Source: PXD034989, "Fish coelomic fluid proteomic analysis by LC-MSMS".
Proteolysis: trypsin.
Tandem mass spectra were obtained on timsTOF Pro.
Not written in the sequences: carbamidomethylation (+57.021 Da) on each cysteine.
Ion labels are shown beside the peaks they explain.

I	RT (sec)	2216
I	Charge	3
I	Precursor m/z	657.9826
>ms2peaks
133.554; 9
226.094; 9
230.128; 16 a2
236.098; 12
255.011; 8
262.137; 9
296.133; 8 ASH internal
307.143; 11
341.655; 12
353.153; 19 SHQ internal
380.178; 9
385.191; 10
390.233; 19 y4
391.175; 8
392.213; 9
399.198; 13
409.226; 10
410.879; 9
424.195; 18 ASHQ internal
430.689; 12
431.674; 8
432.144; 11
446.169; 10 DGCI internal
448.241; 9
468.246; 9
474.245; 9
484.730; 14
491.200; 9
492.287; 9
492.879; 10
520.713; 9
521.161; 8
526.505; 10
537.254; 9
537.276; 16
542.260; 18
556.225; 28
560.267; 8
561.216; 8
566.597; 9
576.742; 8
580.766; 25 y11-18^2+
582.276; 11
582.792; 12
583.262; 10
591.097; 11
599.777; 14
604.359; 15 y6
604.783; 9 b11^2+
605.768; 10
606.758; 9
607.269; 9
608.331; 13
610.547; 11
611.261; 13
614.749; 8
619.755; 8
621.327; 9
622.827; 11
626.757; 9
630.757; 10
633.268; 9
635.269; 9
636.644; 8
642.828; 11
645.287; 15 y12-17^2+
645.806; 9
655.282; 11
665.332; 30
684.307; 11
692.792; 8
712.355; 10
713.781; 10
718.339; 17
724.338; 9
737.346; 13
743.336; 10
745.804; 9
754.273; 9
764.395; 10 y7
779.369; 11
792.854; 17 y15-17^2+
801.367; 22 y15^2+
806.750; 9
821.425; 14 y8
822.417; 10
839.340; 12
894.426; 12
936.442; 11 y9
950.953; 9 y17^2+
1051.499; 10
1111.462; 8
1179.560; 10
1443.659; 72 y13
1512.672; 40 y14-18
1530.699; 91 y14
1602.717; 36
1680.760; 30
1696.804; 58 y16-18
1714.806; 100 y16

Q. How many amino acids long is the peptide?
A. Its length is 18 residues.

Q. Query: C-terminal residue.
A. That is lysine (K).

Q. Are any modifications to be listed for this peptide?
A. No modifications to list.

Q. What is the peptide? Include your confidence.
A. AWLASHQQNDGCITSVGK [99%]

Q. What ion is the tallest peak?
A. Assignment for m/z 1714.806: y16, i.e. the last 16 residues (LASHQQNDGCITSVGK), charge 1+.